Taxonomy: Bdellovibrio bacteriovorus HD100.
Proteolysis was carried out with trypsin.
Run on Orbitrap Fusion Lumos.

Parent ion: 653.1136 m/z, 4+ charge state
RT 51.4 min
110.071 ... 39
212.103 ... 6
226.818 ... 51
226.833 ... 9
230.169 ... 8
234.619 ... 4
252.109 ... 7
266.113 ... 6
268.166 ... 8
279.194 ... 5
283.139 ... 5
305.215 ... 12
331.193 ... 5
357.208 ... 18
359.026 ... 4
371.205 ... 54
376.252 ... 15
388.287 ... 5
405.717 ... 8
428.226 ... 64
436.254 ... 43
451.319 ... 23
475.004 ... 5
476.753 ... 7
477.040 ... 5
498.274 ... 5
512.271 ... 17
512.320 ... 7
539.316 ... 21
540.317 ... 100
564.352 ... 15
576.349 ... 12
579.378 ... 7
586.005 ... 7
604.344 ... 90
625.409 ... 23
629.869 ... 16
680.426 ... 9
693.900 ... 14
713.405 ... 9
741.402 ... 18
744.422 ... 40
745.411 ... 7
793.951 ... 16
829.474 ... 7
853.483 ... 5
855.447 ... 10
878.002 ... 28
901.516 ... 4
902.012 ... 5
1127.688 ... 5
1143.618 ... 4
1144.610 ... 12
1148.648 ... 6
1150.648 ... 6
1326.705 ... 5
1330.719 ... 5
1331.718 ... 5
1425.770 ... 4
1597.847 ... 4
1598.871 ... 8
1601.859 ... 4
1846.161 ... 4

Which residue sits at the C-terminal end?
K = lysine.

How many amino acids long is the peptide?
15 residues in total.

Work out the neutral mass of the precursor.
The value is 2608.425 Da, the product of (m/z − 1.00728) and 4.

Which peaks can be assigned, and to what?
451.319 = y(1) +K[+304.2071]; 1127.688 = y(4) +DEK[+304.2071]; 564.352 = y(4)++; 629.869 = y(5)++ +M; 693.900 = y(6)++ +Q; 744.422 = y(7)++ +T; 793.951 = y(8)++ +V; 829.474 = y(9)++ +A; 878.002 = y(10)++ +P; 436.254 = b(1) +[+304.2071]-M; 604.344 = b(3) +PA; 741.402 = b(4) +H; 371.205 = b(4)++; 855.447 = b(5) +N; 428.226 = b(5)++; 476.753 = b(6)++ +P; 512.271 = b(7)++ +A; 576.349 = a(3); 713.405 = a(4); 212.103 = int(NP); 252.109 = int(HN); 268.166 = int(PAV); 283.139 = int(NPA); 110.071 = imm H; 305.215 = cleaved tag

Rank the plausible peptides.
1. [+304.2071]-MPAHNPAVTQMDEK[+304.2071]K[+304.2071]	almost certain, 99%

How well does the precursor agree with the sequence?
A theoretical m/z of 653.1145 puts the error at -1.3 ppm.

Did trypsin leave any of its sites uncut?
1, C-terminal to K14.

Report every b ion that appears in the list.
b1, b3, b4, b5, b6 and b7.

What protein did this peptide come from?
Putative nitrogen-fixing protein NifU (NifU, Q6MRA2), residues 91 to 105.